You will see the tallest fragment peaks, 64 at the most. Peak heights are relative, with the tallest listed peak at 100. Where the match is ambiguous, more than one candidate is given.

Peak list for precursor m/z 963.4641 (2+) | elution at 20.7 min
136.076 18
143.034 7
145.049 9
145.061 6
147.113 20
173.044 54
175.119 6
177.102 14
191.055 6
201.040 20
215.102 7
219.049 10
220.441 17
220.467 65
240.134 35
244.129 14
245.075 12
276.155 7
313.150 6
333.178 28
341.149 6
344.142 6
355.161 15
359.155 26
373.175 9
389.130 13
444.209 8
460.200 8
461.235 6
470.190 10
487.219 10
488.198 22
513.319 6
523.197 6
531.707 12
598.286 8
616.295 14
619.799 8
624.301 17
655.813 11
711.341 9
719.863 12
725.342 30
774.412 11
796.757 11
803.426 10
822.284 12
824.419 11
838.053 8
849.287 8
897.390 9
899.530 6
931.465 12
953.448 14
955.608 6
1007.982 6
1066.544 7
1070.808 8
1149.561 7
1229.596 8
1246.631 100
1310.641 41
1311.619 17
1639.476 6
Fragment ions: 147.113 y_1 +K; 276.155 y_2 +E; 333.178 y_3 +G; 461.235 y_4 +Q; 624.301 y_5 +Y; 725.342 y_6 +T; 824.419 y_7 +V; 953.448 y_8 +E; 1066.544 y_9 +I; 1310.641 y_11 +PM[+15.9949]; 655.813 y_11++; 719.863 y_12++ +K; 145.061 b_2 +SG; 244.129 b_3 +V; 359.155 b_4 +D; 488.198 b_5 +E; 616.295 b_6 +K; 444.209 y_4-NH3; 1246.631 y_11-CH4SO; 711.341 y_12-NH3++; 341.149 b_4-H2O; 470.190 b_5-H2O; 598.286 b_6-H2O; 931.465 parent-CH4SO++; 355.161 internal-DEK-H2O; 373.175 internal-DEK; 487.219 internal-PM[+15.9949]IE; 136.076 immonium Y
Possible sequences: {"SGVDEKPM[+15.9949]IEVTYQGEK": 0.98}
PTMs: oxidation on M8; Molecular formula: C82H132N20O31S; Calculated monoisotopic mass: 1924.9088 Da; Bonds covered: 14 of 16; Source protein: Heat shock 70 kDa protein (P11144); Position in protein: 107-123; Neutral mass: 1924.914 Da

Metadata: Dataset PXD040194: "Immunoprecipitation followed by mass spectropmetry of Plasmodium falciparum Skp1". The sample was sourced from Plasmodium falciparum 3D7. The study characterises Cullin-RING E3 ubiquitin ligases of the malaria parasite Plasmodium falciparum. Proteolysis: trypsin. Instrument: Q Exactive HF; fragmentation: HCD.